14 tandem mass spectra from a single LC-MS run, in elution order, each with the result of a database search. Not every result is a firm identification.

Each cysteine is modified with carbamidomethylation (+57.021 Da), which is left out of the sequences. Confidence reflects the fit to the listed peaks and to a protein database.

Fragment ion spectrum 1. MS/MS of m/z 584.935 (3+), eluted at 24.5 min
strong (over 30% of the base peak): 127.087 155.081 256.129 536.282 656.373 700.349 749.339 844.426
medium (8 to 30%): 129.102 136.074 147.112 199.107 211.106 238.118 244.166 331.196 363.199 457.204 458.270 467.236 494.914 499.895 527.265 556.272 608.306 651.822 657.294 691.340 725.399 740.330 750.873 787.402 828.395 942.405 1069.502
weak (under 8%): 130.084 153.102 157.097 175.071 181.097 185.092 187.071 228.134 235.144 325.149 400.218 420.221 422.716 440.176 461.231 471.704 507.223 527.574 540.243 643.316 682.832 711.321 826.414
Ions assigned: 147.112 y1 +K; 331.196 y3 +PS; 711.321 y6 +GRS(+79.97); 942.405 y9 +GSS; 471.704 y9++; 657.294 y13++; 749.339 y15++ +PS; 499.895 y15+++; 155.081 b2 +GP; 256.129 b3 +T; 129.102 y1-H2O; 157.097 y3-H2O++; 400.218 y4-H3PO4; 787.402 y8-H3PO4; 844.426 y9-H3PO4; 422.716 y9-H3PO4++; 608.306 y13-H3PO4++; 651.822 y14-H3PO4++; 700.349 y15-H3PO4++; 740.330 y15-H2O++; 750.873 y16-H3PO4++; 238.118 b3-H2O; 127.087 a2; 228.134 a3; 175.071 internal-SS; 181.097 internal-PT-H2O; 185.092 internal-PS; 199.107 internal-PT; 457.204 internal-PSGTN; 556.272 internal-PSGTNV
Candidate sequences: {"GPTPSGTNVGSSGRS(+79.97)PSK": "90%"}
Calculated mass: 1751.7840 Da | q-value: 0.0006 | Protein's organism: Homo sapiens | Precursor neutral mass: 1751.783 Da | Residues the ladder does not order: G1-P2, P4-S5, G6-V9, G10-S12, G13-S15, P16-S17

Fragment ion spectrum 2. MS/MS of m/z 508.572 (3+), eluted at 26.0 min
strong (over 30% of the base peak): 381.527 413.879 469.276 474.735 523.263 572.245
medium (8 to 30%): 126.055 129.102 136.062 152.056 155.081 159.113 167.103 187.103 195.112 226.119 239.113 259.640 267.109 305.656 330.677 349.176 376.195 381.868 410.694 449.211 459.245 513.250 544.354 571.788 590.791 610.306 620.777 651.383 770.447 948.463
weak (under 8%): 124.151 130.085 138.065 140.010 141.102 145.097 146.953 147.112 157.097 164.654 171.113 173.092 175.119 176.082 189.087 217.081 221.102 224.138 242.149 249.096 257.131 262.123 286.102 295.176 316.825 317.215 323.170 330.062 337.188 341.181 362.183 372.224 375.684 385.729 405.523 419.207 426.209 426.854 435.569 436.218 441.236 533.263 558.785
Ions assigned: 175.119 y1 +R; 376.195 y3 +SN; 513.250 y4 +H; 257.131 y4++; 610.306 y5 +P; 305.656 y5++; 572.245 y10++; 620.777 y11++ +P; 375.684 y7-H3PO4++; 426.209 y8-H3PO4++; 948.463 y9-H3PO4; 474.735 y9-H3PO4++; 523.263 y10-H3PO4++; 571.788 y11-H3PO4++; 159.113 a2
Candidate sequences: {"VSPPPPTAS(+79.97)PHSNR": "70%", "VSPPPPT(+79.97)ASPHSNR": "25%"}
The site of the modification is ambiguous.
Protein's organism: Homo sapiens | Precursor neutral mass: 1522.694 Da

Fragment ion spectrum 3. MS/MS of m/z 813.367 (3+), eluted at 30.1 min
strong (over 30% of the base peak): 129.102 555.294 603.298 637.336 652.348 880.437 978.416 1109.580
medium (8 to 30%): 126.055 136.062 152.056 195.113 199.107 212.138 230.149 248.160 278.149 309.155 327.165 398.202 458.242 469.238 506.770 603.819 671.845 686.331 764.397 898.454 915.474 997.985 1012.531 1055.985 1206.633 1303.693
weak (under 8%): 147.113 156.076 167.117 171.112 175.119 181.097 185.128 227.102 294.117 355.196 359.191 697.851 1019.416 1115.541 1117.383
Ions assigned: 156.076 y1 +H; 915.474 y8; 458.242 y8++; 1012.531 y9 +P; 506.770 y9++; 1109.580 y10 +P; 555.294 y10++; 1206.633 y11 +P; 603.819 y11++; 1303.693 y12 +P; 652.348 y12++; 898.454 y8-NH3; 294.117 b3-H3PO4; 1117.383 b11-H2O
Candidate sequences: {"S(+79.97)HSGTSPDNTAPPPPPPRPQPSH": "80%"}
Precursor neutral mass: 2437.079 Da

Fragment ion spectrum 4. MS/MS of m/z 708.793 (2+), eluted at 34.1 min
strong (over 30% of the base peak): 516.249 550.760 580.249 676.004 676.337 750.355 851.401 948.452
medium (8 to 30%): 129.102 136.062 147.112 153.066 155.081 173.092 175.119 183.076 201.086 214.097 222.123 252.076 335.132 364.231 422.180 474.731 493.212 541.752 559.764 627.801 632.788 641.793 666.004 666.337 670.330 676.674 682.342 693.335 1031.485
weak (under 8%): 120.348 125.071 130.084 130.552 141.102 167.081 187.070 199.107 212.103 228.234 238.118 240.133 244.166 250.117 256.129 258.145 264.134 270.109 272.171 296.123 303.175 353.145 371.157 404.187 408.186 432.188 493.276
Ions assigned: 175.119 y1 +R; 422.180 y3 +SC; 493.212 y4 +A; 580.249 y5 +S; 693.335 y6 +I; 750.355 y7 +G; 851.401 y8 +T; 948.452 y9 +P; 474.731 y9++; 201.086 b2 +EA; 1031.485 y10-H3PO4; 516.249 y10-H3PO4++; 559.764 y11-H3PO4++; 183.076 b2-H2O; 270.109 b3-H2O; 371.157 b4-H3PO4; 173.092 a2; 199.107 internal-PT; 238.118 internal-PTG-H2O; 240.133 internal-GIS-H2O; 256.129 internal-PTG; 258.145 internal-GIS
Candidate sequences: {"EAST(+79.97)PTGISASCR": "98%"}
Calculated mass: 1415.5752 Da | Protein's organism: Homo sapiens | Precursor neutral mass: 1415.571 Da | Residues the ladder does not order: E1-A2, S3-T4, S11-C12

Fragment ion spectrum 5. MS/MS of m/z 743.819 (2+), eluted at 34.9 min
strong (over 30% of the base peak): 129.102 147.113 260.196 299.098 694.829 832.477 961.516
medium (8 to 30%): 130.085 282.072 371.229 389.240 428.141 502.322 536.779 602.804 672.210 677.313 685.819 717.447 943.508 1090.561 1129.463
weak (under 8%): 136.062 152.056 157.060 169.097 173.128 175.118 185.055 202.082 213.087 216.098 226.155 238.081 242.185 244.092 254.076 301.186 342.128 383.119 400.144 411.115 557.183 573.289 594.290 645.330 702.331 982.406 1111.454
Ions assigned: 147.113 y1 +K; 260.196 y2 +L; 389.240 y3 +E; 502.322 y4 +I; 717.447 y6 +SK; 832.477 y7 +D; 961.516 y8 +E; 1090.561 y9 +E; 602.804 y10++ +N; 129.102 y1-H2O; 130.085 y1-NH3; 242.185 y2-H2O; 371.229 y3-H2O; 943.508 y8-H2O; 536.779 y9-H2O++; 594.290 y10-NH3++; 185.055 b2-H3PO4; 299.098 b3-H3PO4; 428.141 b4-H3PO4; 557.183 b5-H3PO4; 672.210 b6-H3PO4; 1129.463 b10-H3PO4; 694.829 precursor-H3PO4++; 216.098 internal-NE-CO; 244.092 internal-NE
Candidate sequences: {"S(+79.97)DNEEDSKIELK": "99%"}
Calculated mass: 1485.6236 Da | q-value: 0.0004 | Protein's organism: Homo sapiens | Precursor neutral mass: 1485.623 Da | Residues the ladder does not order: S1-D2, S7-K8

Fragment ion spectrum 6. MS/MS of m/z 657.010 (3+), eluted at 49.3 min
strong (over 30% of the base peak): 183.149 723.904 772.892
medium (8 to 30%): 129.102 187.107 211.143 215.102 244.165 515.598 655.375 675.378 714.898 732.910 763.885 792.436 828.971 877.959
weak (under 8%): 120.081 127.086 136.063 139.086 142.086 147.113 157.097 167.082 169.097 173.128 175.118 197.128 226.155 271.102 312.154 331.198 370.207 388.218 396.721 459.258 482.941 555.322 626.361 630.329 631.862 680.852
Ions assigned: 147.113 y1 +K; 244.165 y2 +P; 331.198 y3 +S; 388.218 y4 +G; 459.258 y5 +A; 655.375 y7 +PV; 630.329 y12++; 680.852 y13++ +T; 772.892 y15++ +PS; 877.959 y17++ +PL; 215.102 b2 +DV; 312.154 b3 +P; 129.102 y1-H2O; 226.155 y2-H2O; 157.097 y3-H2O++; 370.207 y4-H2O; 631.862 y13-H3PO4++; 675.378 y14-H3PO4++; 723.904 y15-H3PO4++; 763.885 y15-H2O++; 828.971 y17-H3PO4++; 187.107 a2; 169.097 internal-PA; 183.149 internal-PL-CO; 197.128 internal-VP; 211.143 internal-PL; 555.322 internal-PSTIR
Candidate sequences: {"DVPLPSTIRPAS(+79.97)PVAGSPK": "98%"}
Calculated mass: 1968.0081 Da | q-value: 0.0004 | Protein's organism: Homo sapiens | Precursor neutral mass: 1968.008 Da | Residues the ladder does not order: D1-V2, P5-S6, I8-S12, P13-V14

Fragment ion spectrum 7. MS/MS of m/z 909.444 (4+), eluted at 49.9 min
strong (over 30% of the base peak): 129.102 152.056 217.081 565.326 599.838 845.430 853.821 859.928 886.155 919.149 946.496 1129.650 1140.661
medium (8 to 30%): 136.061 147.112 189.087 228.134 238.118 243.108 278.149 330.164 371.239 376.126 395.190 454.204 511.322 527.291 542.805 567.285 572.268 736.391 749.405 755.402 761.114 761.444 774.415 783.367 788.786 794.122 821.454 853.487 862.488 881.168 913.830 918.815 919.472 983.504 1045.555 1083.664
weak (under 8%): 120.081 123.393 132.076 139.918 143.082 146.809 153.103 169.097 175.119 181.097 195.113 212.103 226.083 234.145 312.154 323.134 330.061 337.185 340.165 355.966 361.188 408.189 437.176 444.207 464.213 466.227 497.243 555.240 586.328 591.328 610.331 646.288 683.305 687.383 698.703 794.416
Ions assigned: 147.112 y1 +K; 234.145 y2 +S; 749.405 y6; 862.488 y7 +L; 1129.650 y10 +PAV; 565.326 y10++; 918.815 y24+++; 217.081 b2 +SE; 330.164 b3 +I; 444.207 b4 +N; 572.268 b5 +Q; 129.102 y1-H2O; 599.838 y11-H3PO4++; 312.154 b3-H2O; 555.240 b5-NH3; 683.305 b6-NH3; 783.367 b7-H3PO4; 189.087 a2; 376.126 internal-T(+79.97)PP; 919.149 y24+++ iso1
Candidate sequences: {"SEINQQT(+79.97)PPT(+79.97)PTPRPPLPVKS(+79.97)PAVLHLQHSK": "35%", "SEINQQT(+79.97)PPTPT(+79.97)PRPPLPVKS(+79.97)PAVLHLQHSK": "30%", "SEINQQTPPT(+79.97)PT(+79.97)PRPPLPVKS(+79.97)PAVLHLQHSK": "20%"}
The site of the modification is ambiguous.
Protein's organism: Homo sapiens | Precursor neutral mass: 3633.747 Da

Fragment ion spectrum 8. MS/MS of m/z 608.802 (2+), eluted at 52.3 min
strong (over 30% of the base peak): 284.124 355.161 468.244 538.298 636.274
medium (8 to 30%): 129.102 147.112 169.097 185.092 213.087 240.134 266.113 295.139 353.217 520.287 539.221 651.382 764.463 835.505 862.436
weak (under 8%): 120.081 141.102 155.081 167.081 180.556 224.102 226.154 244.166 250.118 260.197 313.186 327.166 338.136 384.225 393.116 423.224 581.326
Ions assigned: 147.112 y1 +K; 244.166 y2 +P; 539.221 y5 +GAS(+79.97); 636.274 y6 +P; 862.436 y8 +LL; 213.087 b2 +DP; 284.124 b3 +A; 355.161 b4 +A; 468.244 b5 +L; 581.326 b6 +L; 129.102 y1-H2O; 226.154 y2-H2O; 313.186 y3-H3PO4; 384.225 y4-H3PO4; 538.298 y6-H3PO4; 651.382 y7-H3PO4; 764.463 y8-H3PO4; 835.505 y9-H3PO4; 266.113 b3-H2O; 185.092 a2; 327.166 a4; 141.102 internal-PA-CO; 155.081 internal-PG; 169.097 internal-PA; 240.134 internal-PAA; 353.217 internal-PAAL; 393.116 internal-PGAS(+79.97)
Candidate sequences: {"DPAALLPGAS(+79.97)PK": "99%"}
Calculated mass: 1215.5901 Da | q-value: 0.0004 | Protein's organism: Homo sapiens | Precursor neutral mass: 1215.589 Da | Residues the ladder does not order: D1-P2, G8-S10

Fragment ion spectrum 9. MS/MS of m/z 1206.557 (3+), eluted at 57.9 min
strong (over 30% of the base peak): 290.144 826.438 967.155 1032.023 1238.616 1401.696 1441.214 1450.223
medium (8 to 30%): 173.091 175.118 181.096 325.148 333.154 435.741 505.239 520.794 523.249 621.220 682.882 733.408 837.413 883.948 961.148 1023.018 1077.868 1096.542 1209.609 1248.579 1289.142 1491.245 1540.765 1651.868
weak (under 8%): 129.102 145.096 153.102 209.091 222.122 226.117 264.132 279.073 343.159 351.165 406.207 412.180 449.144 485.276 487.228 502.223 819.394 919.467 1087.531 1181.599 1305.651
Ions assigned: 175.118 y1 +R; 290.144 y2 +D; 502.223 y4 +PD; 435.741 y7++ +IVR; 485.276 y8++ +V; 520.794 y9++ +A; 682.882 y12++ +PQV; 733.408 y13++ +T; 1651.868 y15 +GE; 826.438 y15++; 883.948 y16++ +N(+0.98); 919.467 y17++ +A; 1032.023 y19++ +PQ; 1096.542 y20++ +E; 1181.599 y22++ +GL; 1238.616 y24++ +GG; 173.091 b2 +TA; 1023.018 y19-H2O++; 1087.531 y20-H2O++; 1441.214 y28-H3PO4++; 343.159 b4-H3PO4; 621.220 b6-H2O; 145.096 a2; 226.117 internal-PQ; 412.180 internal-PQAN(+0.98)
Candidate sequences: {"TAS(+79.97)TPTPPQT(+79.97)GGGLEPQAN(+0.98)GETPQVAVIVRPDDR": "90%"}
Calculated mass: 3616.6448 Da | Protein's organism: Homo sapiens | Precursor neutral mass: 3616.649 Da | Residues the ladder does not order: T1-A2, S3-T10, G13-L14, P16-Q17, G20-E21, P23-V25, I28-R30, P31-D32

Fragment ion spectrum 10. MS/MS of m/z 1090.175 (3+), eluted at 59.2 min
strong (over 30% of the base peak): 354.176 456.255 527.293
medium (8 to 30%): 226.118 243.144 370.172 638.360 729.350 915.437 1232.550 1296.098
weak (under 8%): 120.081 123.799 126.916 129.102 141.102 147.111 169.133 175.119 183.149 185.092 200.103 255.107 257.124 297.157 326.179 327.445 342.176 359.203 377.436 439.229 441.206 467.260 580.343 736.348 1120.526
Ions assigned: 175.119 y1 +R; 359.203 y3 +PS; 456.255 y4 +P; 527.293 y5 +A; 729.350 y7 +SD; 915.437 y8 +W; 1232.550 y11 +SET; 580.343 b5; 342.176 y3-NH3; 439.229 y4-NH3; 736.348 y14-H3PO4++; 1296.098 y25-H3PO4++; 185.092 internal-PS; 226.118 internal-PQ; 257.124 internal-QQ; 354.176 internal-PQQ; 467.260 internal-LPQQ
Candidate sequences: {"LLPQQPPPSLEDAGQQGS(+79.97)LSETWSDAPPSR": "70%", "LLPQQPPPS(+79.97)LEDAGQQGSLSETWSDAPPSR": "15%"}
The site of the modification is ambiguous.
Protein's organism: Homo sapiens | Precursor neutral mass: 3267.503 Da

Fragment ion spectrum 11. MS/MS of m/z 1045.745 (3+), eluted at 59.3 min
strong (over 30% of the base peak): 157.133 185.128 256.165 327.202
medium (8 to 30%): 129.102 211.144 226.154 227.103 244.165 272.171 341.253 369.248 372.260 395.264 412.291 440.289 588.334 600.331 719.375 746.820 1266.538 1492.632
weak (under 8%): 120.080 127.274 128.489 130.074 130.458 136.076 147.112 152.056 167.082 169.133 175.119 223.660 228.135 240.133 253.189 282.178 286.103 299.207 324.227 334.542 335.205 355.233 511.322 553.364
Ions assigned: 147.112 y1 +K; 244.165 y2 +P; 372.260 y3 +K; 588.334 y5 +SE; 719.375 y6 +M; 1266.538 y10; 1492.632 y12 +PE; 746.820 y12++; 185.128 b2 +LA; 256.165 b3 +A; 369.248 b4 +L; 440.289 b5 +A; 553.364 b6 +L; 129.102 y1-H2O; 226.154 y2-H2O; 355.233 y3-NH3; 157.133 a2; 341.253 a4; 412.291 a5; 227.103 internal-PE; 327.202 internal-AALA
Candidate sequences: {"LAALALAS(+79.97)S(+79.97)ENSSST(+79.97)PEECEEMSEKPK": "5%", "LAALALAS(+79.97)SENSS(+79.97)ST(+79.97)PEECEEMSEKPK": "5%", "LAALALAS(+79.97)SENS(+79.97)SST(+79.97)PEECEEMSEKPK": "5%", "LAALALAS(+79.97)S(+79.97)ENSS(+79.97)STPEECEEMSEKPK": "5%"}
The site of the modification is ambiguous.
Precursor neutral mass: 3134.213 Da

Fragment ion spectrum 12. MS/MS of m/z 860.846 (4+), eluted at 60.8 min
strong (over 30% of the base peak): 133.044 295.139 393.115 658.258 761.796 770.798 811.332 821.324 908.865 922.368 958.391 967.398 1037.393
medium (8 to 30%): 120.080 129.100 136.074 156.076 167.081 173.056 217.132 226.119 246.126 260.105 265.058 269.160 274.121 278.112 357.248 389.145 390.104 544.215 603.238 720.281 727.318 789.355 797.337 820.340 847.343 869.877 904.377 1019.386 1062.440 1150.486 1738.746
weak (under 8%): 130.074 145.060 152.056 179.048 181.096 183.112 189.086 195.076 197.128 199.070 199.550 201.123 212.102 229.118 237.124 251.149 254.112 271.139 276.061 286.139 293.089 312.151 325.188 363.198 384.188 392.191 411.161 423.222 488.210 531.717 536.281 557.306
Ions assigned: 156.076 y1 +H; 269.160 y2 +L; 384.188 y3 +D; 544.215 y4 +C; 658.258 y5 +N; 821.324 y6 +Y; 411.161 y6++; 922.368 y7 +T; 1037.393 y8 +D; 1150.486 y9 +L; 1062.440 y17++; 265.058 b2 +S(+79.97)P; 393.115 b3 +Q; 251.149 y2-H2O; 1019.386 y8-H2O; 167.081 b2-H3PO4; 295.139 b3-H3PO4; 392.191 b4-H3PO4; 967.398 b17-H3PO4++; 183.112 internal-TV-H2O; 197.128 internal-PV; 201.123 internal-TV; 226.119 internal-PQ; 229.118 internal-VE; 246.126 internal-CL-CO; 260.105 internal-VC; 274.121 internal-CL; 278.112 internal-YN; 389.145 internal-CLD; 390.104 internal-NCD; 423.222 internal-PPVE; 120.080 imm(F); 133.044 imm(C(cam)); 136.074 imm(Y)
Candidate sequences: {"S(+79.97)PQPPVEEEDEHFDDTVVCLDTYNCDLH": "99%"}
Calculated mass: 3439.3534 Da | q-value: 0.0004 | Protein's organism: Homo sapiens | Precursor neutral mass: 3439.355 Da | Residues the ladder does not order: S1-P2, P4-E11, H12-C19

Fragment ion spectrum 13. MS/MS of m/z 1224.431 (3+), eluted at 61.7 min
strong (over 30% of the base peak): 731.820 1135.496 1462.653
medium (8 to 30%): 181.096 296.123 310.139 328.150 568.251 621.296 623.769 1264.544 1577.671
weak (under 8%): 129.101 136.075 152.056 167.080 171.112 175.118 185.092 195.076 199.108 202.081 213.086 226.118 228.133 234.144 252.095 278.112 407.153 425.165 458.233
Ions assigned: 234.144 y2 +SK; 458.233 y4 +SH; 621.296 y5 +Y; 1135.496 y10; 568.251 y10++; 1264.544 y11 +E; 731.820 y13++ +PT; 1577.671 y14 +D; 129.101 y1-H2O; 623.769 y11-H2O++; 167.080 internal-PS-H2O; 171.112 internal-PT-CO; 181.096 internal-PT-H2O; 185.092 internal-PS; 199.108 internal-PT; 202.081 internal-SN; 213.086 internal-DP; 228.133 internal-NL; 310.139 internal-PTE-H2O; 328.150 internal-PTE; 407.153 internal-YEN; 136.075 imm(Y)
Candidate sequences: {"AAGDS(+79.97)GEDS(+79.97)DDS(+79.97)DYENLIDPTEPSNSEYSHSK": "20%", "AAGDS(+79.97)GEDSDDS(+79.97)DY(+79.97)ENLIDPTEPSNSEYSHSK": "10%", "AAGDS(+79.97)GEDS(+79.97)DDSDY(+79.97)ENLIDPTEPSNSEYSHSK": "10%", "AAGDSGEDS(+79.97)DDS(+79.97)DY(+79.97)ENLIDPTEPSNSEYSHSK": "10%"}
The site of the modification is ambiguous.
Precursor neutral mass: 3670.271 Da

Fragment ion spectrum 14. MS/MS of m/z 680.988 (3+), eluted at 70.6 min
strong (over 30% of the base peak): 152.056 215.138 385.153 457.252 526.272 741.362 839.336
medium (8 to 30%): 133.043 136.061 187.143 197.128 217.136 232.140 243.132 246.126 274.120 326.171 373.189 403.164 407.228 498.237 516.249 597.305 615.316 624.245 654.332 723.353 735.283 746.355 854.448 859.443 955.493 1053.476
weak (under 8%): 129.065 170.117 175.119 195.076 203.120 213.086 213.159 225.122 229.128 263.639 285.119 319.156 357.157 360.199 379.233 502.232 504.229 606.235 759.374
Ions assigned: nothing assigned
Candidate sequences: unknown
Precursor neutral mass: 2039.942 Da

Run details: The sample material stems from Homo sapiens. Conditions of this sample: material: cancer cell line. The protease used was trypsin. The instrument used was Q Exactive Plus.